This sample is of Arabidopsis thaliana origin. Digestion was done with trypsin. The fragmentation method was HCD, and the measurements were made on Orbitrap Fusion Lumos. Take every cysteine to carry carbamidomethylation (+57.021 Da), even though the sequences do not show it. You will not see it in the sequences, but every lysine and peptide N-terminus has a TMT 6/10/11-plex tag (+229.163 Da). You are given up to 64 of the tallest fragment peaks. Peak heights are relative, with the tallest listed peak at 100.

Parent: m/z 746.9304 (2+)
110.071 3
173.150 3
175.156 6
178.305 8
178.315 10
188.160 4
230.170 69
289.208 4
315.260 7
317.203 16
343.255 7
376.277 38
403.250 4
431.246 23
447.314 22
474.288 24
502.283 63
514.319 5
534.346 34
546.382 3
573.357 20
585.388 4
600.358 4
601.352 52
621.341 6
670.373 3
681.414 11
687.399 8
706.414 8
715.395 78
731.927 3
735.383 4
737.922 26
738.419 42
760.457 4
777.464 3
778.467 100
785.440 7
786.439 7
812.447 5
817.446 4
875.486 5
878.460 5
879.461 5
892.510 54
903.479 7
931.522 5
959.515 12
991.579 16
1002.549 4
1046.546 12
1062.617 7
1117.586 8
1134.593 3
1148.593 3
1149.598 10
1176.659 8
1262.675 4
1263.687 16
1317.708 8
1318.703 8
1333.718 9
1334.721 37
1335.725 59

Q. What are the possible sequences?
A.
1. SNAVNPFSAK [0.99]

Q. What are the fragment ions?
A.
intact tag 230.170
a1 289.208
b1 317.203
y1 376.277
a2 403.250
b2 431.246
y2 447.314
a3 474.288
b3 502.283
y3 534.346
a4 573.357
b4 601.352
y4 681.414
a5 687.399
b5 715.395
precursor-H2O++ 737.922
precursor-NH3++ 738.419
y5-H2O 760.457
y5 778.467
b6 812.447
y6-NH3 875.486
y6 892.510
a7 931.522
b7 959.515
y7 991.579
b8 1046.546
y8 1062.617
b9 1117.586
y9 1176.659

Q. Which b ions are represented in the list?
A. b1, b2, b3, b4, b5, b6, b7, b8 and b9.

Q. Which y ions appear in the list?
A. y1, y2, y3, y4, y5, y6, y7, y8 and y9.

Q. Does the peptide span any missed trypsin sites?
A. No site was missed.

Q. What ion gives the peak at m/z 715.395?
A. It is b5 at m/z 715.395: the first 5 residues (SNAVN), charge 1+.